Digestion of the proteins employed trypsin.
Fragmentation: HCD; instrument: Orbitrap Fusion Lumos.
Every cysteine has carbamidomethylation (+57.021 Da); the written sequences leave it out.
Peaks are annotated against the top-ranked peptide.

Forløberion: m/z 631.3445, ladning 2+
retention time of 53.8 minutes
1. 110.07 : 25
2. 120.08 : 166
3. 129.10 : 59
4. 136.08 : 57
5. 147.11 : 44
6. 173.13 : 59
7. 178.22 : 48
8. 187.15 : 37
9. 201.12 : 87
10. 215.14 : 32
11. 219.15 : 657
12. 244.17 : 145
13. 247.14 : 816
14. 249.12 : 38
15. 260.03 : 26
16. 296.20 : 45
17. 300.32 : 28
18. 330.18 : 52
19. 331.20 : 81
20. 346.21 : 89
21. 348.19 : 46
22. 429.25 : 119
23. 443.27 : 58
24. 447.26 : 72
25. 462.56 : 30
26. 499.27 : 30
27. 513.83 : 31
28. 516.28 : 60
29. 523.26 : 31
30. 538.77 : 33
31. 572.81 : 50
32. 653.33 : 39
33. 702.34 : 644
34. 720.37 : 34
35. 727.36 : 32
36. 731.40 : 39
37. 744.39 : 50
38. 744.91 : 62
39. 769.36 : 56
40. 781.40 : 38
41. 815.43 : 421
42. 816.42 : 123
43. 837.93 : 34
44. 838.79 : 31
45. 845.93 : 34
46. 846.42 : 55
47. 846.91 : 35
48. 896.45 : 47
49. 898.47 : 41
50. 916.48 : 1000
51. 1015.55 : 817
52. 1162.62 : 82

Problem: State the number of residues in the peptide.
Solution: 12 residues long.

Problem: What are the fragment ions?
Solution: [(147.11, "y1 +K"), (244.17, "y2 +P"), (331.20, "y3 +S"), (516.28, "y5 +NA"), (702.34, "y7 +AD"), (815.43, "y8 +I"), (916.48, "y9 +T"), (1015.55, "y10 +V"), (1162.62, "y11 +F"), (247.14, "b2 +VF"), (346.21, "b3 +V"), (447.26, "b4 +T"), (129.10, "y1-H2O"), (898.47, "y9-H2O"), (499.27, "y10-H2O 2+"), (572.81, "y11-H2O 2+"), (429.25, "b4-H2O"), (219.15, "a2"), (173.13, "int VT-CO"), (187.15, "int TI-CO"), (201.12, "int VT"), (215.14, "int TI"), (330.18, "int FVT-H2O"), (348.19, "int FVT"), (120.08, "F immonium")]

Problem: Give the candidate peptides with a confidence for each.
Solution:
1. VFVTIADNASPK - secure, 99%

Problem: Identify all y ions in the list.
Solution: y1, y2, y3, y5, y7, y8, y9, y10 and y11.

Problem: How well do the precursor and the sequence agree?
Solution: Referenced to the computed m/z of 631.3430, the error is +2.4 ppm.

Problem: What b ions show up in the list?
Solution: b2, b3 and b4.